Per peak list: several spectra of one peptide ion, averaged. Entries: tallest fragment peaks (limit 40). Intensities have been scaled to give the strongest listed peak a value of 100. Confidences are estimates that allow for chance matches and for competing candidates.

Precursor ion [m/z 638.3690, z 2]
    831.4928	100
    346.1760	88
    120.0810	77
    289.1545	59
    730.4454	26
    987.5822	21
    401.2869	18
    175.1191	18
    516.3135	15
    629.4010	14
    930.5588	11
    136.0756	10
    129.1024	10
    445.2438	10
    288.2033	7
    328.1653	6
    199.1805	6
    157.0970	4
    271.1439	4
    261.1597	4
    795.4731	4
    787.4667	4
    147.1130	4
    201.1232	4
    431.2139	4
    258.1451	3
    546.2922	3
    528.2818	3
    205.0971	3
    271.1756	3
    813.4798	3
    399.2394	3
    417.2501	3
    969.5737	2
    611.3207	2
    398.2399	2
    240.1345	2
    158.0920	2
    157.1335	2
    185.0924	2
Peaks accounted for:
  831.4928 y7
  346.1760 b3
  120.0810 F immonium
  289.1545 b2
  730.4454 y6
  987.5822 y9
  401.2869 y3
  175.1191 y1
  516.3135 y4
  629.4010 y5
  930.5588 y8
  129.1024 internal-GV-28
  445.2438 b4
  288.2033 y2
  328.1653 b3-18
  157.0970 internal-GV
  271.1439 b2-18
  261.1597 a2
  201.1232 internal-VT
  431.2139 internal-TTLD
  258.1451 internal-GVT
  546.2922 b5
  528.2818 b5-18
  205.0971 internal-FG
  271.1756 y2-17
  813.4798 y7-18
  417.2501 a4
  969.5737 y9-18
  240.1345 internal-GVT-18
  158.0920 y1-17
Peptide: (+27.99)-LFGVTTLDIIR
Reliability: 99%
Mods: formylation on the N-terminus | Molecular formula: C59H98N14O17 | Intensity explained: 93% | Bonds covered: 9 of 10 | Protein's organism: Escherichia coli

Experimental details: Biological source: Escherichia coli. Fragmentation: HCD.